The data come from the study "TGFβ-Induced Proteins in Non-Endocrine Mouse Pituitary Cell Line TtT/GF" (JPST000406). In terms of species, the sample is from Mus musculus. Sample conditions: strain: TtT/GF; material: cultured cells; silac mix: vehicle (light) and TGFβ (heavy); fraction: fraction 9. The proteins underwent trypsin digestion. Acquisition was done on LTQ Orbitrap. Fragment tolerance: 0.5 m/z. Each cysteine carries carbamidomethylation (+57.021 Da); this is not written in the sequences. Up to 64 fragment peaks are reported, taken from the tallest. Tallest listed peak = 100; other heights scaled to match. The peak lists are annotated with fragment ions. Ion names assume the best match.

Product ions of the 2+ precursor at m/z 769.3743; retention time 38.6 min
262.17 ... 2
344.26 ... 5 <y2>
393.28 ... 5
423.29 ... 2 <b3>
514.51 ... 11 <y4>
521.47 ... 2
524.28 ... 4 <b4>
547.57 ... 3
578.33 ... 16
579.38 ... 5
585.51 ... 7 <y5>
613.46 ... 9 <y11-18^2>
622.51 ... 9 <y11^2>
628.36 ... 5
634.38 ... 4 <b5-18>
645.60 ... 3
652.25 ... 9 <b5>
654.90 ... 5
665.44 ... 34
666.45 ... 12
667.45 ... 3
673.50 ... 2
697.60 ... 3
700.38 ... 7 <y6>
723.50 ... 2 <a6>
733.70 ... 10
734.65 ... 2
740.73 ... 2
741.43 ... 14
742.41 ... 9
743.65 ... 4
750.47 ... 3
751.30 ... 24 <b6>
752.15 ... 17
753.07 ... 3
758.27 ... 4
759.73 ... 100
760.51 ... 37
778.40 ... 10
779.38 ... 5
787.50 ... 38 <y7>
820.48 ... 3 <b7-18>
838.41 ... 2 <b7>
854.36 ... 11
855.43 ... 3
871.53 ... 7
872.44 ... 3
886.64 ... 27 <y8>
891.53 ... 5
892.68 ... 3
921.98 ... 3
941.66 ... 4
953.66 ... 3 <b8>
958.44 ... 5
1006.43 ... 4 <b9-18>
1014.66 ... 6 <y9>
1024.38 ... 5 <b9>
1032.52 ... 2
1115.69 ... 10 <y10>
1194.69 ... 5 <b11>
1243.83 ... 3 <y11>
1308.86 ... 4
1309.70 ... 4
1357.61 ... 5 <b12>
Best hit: MYQTQVSDAGLYR[Label:13C(6)] (confidence 99%)
Modified residues: a heavy SILAC label on R13 | Calculated monoisotopic mass: 1536.7338 Da | Intensity explained: 35% | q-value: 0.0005 | Protein match: Prostaglandin F2 receptor negative regulator (Ptgfrn, Q9WV91) | Location: 642-654 | Observed mass: 1536.734 Da